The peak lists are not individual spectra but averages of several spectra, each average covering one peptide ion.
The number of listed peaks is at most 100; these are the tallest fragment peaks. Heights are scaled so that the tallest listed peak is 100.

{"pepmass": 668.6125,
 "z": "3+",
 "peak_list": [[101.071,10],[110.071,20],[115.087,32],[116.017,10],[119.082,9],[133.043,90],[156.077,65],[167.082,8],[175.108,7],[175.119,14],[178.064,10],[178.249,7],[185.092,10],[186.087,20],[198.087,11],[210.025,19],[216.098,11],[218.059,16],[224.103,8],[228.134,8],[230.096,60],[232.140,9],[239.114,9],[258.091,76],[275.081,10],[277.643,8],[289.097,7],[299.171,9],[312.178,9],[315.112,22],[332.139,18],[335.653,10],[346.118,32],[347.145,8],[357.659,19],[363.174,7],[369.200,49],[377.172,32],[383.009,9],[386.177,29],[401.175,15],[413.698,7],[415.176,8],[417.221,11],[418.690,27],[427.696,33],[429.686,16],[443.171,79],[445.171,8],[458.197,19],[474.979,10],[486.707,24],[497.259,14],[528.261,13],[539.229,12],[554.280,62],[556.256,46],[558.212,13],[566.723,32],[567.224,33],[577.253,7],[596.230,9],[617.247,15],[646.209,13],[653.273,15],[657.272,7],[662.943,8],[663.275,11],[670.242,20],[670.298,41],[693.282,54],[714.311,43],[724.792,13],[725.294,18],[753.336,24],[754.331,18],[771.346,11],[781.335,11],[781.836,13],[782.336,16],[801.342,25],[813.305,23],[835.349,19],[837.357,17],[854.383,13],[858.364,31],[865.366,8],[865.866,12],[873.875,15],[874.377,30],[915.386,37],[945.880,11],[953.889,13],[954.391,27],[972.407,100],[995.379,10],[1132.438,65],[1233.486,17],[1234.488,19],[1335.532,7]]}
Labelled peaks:
  101.07 immonium Q
  110.07 immonium H
  133.04 immonium C(cam)
  156.08 y1
  186.09 int. GQ
  198.09 int. NT-H2O
  216.10 int. NT
  218.06 int. C(cam)G
  228.13 int. LN
  230.10 a2
  258.09 b2
  275.08 int. C(cam)GG
  277.64 y5²⁺
  299.17 int. GQL
  312.18 y2
  315.11 b3
  346.12 int. C(cam)GQ
  357.66 y6²⁺
  369.20 y3
  401.18 y7²⁺
  415.18 a4
  429.69 y8²⁺
  443.17 b4
  458.20 y9²⁺
  486.71 y10²⁺
  497.26 y4
  528.26 a5
  539.23 b5-NH3
  554.28 y5
  556.26 b5
  558.21 y11-NH3²⁺
  566.72 y11²⁺
  567.22 y11²⁺ 13C
  617.25 y12²⁺
  653.27 b6-NH3
  662.94 prec-NH3³⁺
  663.28 prec-NH3³⁺ 13C
  670.30 b6
  714.31 y6
  724.79 y14²⁺
  725.29 y14²⁺ 13C
  753.34 b7-H2O
  754.33 b7-H2O 13C
  771.35 b7
  781.34 y15²⁺
  781.84 y15²⁺ 13C
  782.34 y15²⁺ 13C2
  801.34 y7
  854.38 b8-H2O
  858.36 y8
  865.37 y17-NH3²⁺
  865.87 y17-NH3²⁺ 13C
  873.88 y17²⁺
  874.38 y17²⁺ 13C
  915.39 y9
  953.89 y18²⁺
  954.39 y10-H2O
  972.41 y10
  1132.44 y11
  1233.49 y12
  1234.49 y12 13C
First choice: PC(cam)GQLNTTC(cam)GGGSC(cam)GQGRH 99%
Molecular formula: C75H122N30O29S3; Explained intensity: 74%; Bond coverage: 18 of 18

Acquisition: Sampled organism(s): Homo sapiens. Method used for fragmentation: HCD.